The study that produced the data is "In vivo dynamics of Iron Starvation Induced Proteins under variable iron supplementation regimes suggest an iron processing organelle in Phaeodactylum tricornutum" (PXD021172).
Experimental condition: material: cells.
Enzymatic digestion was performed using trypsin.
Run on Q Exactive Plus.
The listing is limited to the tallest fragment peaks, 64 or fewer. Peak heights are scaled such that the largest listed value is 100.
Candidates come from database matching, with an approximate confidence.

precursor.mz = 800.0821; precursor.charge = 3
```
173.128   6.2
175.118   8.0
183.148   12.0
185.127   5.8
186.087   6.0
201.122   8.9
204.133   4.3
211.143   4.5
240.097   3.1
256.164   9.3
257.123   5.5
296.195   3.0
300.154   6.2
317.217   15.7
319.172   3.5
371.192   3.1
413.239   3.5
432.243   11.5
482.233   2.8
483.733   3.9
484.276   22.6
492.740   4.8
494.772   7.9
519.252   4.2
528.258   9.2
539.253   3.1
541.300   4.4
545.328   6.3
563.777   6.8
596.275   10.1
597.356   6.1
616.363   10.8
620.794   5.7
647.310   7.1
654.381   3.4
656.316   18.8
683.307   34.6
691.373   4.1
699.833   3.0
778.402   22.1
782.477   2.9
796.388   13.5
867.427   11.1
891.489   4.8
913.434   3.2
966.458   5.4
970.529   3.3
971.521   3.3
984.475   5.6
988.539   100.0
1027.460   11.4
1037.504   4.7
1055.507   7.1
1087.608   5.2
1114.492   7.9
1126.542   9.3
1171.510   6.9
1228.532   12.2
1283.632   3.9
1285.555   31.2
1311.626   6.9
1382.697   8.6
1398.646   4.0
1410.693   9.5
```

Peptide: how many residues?
Peptide length = 23 residues.

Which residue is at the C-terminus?
Arginine, i.e. R.

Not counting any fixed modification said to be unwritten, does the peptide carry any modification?
No, nothing to report.

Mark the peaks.
175.12	y1
183.15	int. PI-CO
186.09	int. AN
211.14	int. PI
240.10	b2-H2O
257.12	int. QQ
319.17	b5-H2O(2+)
483.73	b8-H2O(2+)
492.74	b8(2+)
494.77	y10(2+)
519.25	b9-H2O(2+)
528.26	b9(2+)
563.78	b10(2+)
620.79	b11(2+)
647.31	b12-H2O(2+)
656.32	b12(2+)
691.37	y7
778.40	y8
891.49	y9
913.43	b7
966.46	b8-H2O
970.53	y10-H2O
971.52	y10-NH3
984.48	b8
988.54	y10
1037.50	b9-H2O
1055.51	b9
1087.61	y11
1126.54	b10
1283.63	a12
1311.63	b12
1382.70	a13
1410.69	b13

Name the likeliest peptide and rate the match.
EQQLREEAAANAVPISTTSGGIR (0.99)
Likely also present: ISIGGGSC[+57.0215]AISGGYGSR, charge 2, m/z 799.88; its peaks: b2 201.12, y4 482.23, y5 539.25, y6 596.28, y7 683.31, y8 796.39, y9 867.43, y10 1027.46, y11 1114.49, y12 1171.51, y13 1228.53, y14 1285.56, y15 1398.65